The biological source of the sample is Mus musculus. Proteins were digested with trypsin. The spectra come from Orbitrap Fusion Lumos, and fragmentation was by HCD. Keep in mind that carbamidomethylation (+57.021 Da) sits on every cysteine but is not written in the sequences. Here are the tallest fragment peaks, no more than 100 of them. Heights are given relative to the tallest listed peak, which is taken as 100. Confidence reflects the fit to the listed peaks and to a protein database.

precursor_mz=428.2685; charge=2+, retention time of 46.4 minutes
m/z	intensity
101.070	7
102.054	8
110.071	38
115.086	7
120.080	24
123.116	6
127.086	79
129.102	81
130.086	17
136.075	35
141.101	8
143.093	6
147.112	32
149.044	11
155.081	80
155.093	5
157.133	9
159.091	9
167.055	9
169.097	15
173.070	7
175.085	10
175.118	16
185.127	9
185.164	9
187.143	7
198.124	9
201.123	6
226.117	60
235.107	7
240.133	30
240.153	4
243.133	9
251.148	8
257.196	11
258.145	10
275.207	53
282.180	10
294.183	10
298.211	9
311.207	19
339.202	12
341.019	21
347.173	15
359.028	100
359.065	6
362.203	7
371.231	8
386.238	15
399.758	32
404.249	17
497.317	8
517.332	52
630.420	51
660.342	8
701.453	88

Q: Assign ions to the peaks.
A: y1 +K at 147.112; y2 +K at 275.207; y3 +E at 404.249; y4 +L at 517.332; y5 +L at 630.420; y6 +A at 701.453; y7^2+ +P at 399.758; b2 +GP at 155.081; b3 +A at 226.117; b4 +L at 339.202; y1-H2O at 129.102; y1-NH3 at 130.086; y2-H2O at 257.196; y3-H2O at 386.238; a2 at 127.086; a3 at 198.124; a4 at 311.207; PA-CO internal at 141.101; AL-CO internal at 157.133; PA internal at 169.097; AL internal at 185.127; EK-H2O internal at 240.133; LE internal at 243.133; EK internal at 258.145; PAL internal at 282.180; ALL internal at 298.211; immonium E at 102.054

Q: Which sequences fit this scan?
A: {"GPALLEKK": "99%"}

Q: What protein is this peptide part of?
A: Beta-enolase (Eno3, P21550), residues 74 to 81.